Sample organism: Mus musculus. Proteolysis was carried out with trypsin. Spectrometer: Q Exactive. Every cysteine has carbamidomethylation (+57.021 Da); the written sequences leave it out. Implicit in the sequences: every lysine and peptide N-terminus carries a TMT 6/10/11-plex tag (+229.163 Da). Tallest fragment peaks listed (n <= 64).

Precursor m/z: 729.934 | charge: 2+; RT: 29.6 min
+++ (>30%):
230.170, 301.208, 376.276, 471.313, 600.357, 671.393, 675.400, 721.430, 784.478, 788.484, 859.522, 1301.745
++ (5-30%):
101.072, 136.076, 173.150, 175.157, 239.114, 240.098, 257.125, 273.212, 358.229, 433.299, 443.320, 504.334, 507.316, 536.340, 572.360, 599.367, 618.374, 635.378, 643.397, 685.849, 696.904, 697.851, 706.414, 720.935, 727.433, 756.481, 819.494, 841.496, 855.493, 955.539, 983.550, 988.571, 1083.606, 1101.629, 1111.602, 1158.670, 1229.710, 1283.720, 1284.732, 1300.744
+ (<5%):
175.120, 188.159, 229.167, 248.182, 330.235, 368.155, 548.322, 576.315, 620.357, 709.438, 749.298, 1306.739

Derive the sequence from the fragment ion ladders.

Precursor: m/z 729.934; charge: 2+; neutral mass: 1457.853 Da.

y series, read from the C-terminus, beginning at water plus a proton (19.018):
y1 376.276: +357.258 = K(+229.16)
y2 504.334: +128.058 = Q
y3 618.374: +114.040 = N
y4 675.400: +57.026 = G
y5 788.484: +113.084 = L/I
y6 859.522: +71.038 = A
y7 988.571: +129.049 = E
y9 1158.670: +170.099 = a gap that may be A + V, or G + L/I (this step gives no order)
Interval from the last y ion to the full peptide (MH+): 300.19 = A with the terminal +229.16

b ladder, starting at 1.007 for a proton, read from the N-terminus:
b1 301.208: +300.201 = A with the terminal +229.16
b2 358.229: +57.021 = G
b3 471.313: +113.084 = L/I
b4 600.357: +129.044 = E
b5 671.393: +71.036 = A
b6 784.478: +113.085 = L/I
b7 841.496: +57.018 = G
b8 955.539: +114.043 = N
b9 1083.606: +128.067 = Q
From the final b ion to the whole peptide (MH+ minus water): 357.24 = K(+229.16)

AGLEAIGNQK is the matched peptide, and its calculated mass is 1457.861 Da. The mass differences alone cannot distinguish L from I.

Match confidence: near certain, 99%
Assigned peaks: {"230.170": "cleaved tag", "675.400": "y4", "721.430": "precursor-NH3 2+", "671.393": "b5", "600.357": "b4", "376.276": "y1", "784.478": "b6", "859.522": "y6", "471.313": "b3", "301.208": "b1", "788.484": "y5", "1158.670": "y9", "720.935": "precursor-H2O 2+", "988.571": "y7", "358.229": "b2", "443.320": "a3", "273.212": "a1", "504.334": "y2", "955.539": "b8", "618.374": "y3", "1083.606": "b9", "756.481": "a6", "572.360": "a4", "841.496": "b7", "101.072": "imm(Q)", "643.397": "a5", "330.235": "a2"}